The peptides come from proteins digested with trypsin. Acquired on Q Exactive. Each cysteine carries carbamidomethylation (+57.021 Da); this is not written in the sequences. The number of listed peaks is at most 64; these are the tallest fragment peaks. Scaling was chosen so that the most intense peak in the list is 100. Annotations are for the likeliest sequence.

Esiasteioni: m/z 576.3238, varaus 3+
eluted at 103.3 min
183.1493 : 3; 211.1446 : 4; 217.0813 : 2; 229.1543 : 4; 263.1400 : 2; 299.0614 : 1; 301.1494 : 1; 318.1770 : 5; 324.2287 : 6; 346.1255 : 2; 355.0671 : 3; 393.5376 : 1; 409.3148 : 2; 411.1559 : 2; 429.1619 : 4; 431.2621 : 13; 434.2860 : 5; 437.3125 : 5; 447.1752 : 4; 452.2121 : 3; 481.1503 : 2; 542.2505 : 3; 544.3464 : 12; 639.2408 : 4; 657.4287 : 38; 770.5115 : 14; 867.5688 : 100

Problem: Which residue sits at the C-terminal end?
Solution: Lysine, symbol K.

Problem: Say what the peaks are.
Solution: 318.1770 = y3, 431.2621 = y4, 544.3464 = y5, 657.4287 = y6, 770.5115 = y7, 867.5688 = y8, 434.2860 = y8^2, 217.0813 = b2, 346.1255 = b3, 447.1752 = b4, 301.1494 = y3-NH3, 429.1619 = b4-H2O, 542.2505 = b5-H2O, 183.1493 = internal PI-CO, 211.1446 = internal PI, 324.2287 = internal PIL, 437.3125 = internal PILI

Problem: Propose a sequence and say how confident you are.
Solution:
1) TDETISNVPILILGNK, firm

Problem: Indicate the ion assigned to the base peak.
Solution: The peak at m/z 867.5688 is assigned to y8, which represents the last 8 residues (PILILGNK), charge 1+.

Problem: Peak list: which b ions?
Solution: b2, b3 and b4.

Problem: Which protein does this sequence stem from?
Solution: Small COPII coat GTPase SAR1A (SAR1A, Q9NR31), residues 120 to 135.

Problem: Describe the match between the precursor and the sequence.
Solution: The calculated m/z comes out at 576.3244, for an error of -1.0 ppm.